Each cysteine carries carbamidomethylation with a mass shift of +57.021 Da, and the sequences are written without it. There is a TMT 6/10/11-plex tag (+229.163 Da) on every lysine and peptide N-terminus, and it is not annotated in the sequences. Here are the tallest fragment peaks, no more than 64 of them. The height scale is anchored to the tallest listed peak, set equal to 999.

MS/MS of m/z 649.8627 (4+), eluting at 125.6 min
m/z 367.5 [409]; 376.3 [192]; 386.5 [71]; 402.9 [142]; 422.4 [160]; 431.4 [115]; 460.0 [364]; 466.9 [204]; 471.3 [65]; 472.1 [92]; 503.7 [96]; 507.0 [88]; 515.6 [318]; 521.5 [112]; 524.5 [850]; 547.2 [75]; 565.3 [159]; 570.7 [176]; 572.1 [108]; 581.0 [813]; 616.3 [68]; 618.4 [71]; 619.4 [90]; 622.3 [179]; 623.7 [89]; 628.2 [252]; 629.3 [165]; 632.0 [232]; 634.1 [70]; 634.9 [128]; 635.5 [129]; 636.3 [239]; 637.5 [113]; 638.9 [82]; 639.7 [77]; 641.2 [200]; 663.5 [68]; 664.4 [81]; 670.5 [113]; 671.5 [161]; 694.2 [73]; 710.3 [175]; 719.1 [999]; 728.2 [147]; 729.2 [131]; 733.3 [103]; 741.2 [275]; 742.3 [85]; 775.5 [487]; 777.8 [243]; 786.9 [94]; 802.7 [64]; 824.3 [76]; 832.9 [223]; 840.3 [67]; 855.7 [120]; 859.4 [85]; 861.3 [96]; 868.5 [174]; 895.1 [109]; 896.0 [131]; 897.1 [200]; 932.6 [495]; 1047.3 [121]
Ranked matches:
1. SM[Oxidation]TPAQADLEFLENAKK 0.99
Chemical formula: C106[13C]12H193N24[15N]3O35S
Theoretical neutral mass: 2595.4187 Da
Precursor error: +1.2 ppm
Backbone bonds with an ion: 9 of 16
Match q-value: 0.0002
Source protein: Protein 4.1 (EPB41, P11171)
Residues: 376-392
Protein's organism: Homo sapiens
Annotation: 376.3 (y(1)) | 402.9 (y(3)^2+) | 460.0 (y(4)^2+) | 832.9 (y(10)^2+) | 868.5 (y(11)^2+) | 565.3 (b(3)) | 733.3 (b(5)) | 861.3 (b(6)) | 524.5 (b(8)^2+) | 581.0 (b(9)^2+) | 840.3 (b(13)^2+) | 897.1 (b(14)^2+) | 547.2 (b(3)-H2O) | 515.6 (b(8)-H2O^2+) | 367.5 (y(2)^2+ or b(5)^2+) | 719.1 (y(8)^2+ or b(11)^2+) | 775.5 (y(9)^2+ or b(12)^2+)

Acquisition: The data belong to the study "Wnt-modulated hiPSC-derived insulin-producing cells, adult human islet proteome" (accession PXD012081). The sample under study is from Homo sapiens. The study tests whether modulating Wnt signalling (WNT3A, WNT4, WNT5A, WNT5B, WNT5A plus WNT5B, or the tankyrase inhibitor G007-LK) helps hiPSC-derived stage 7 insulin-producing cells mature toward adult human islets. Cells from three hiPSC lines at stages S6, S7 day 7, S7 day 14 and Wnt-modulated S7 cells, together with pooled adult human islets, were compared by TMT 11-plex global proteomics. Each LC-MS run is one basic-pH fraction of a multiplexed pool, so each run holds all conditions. Sample conditions: run type: fraction series; material: hiPSC-derived pancreatic endocrine cells and adult pancreatic islets (mixed in TMT pool); extract: basic pH reversed-phase peptide fraction. Proteins were digested with trypsin. Note that the data were acquired on Orbitrap Fusion with CID fragmentation. Expect fragment mass errors of up to 0.5 m/z.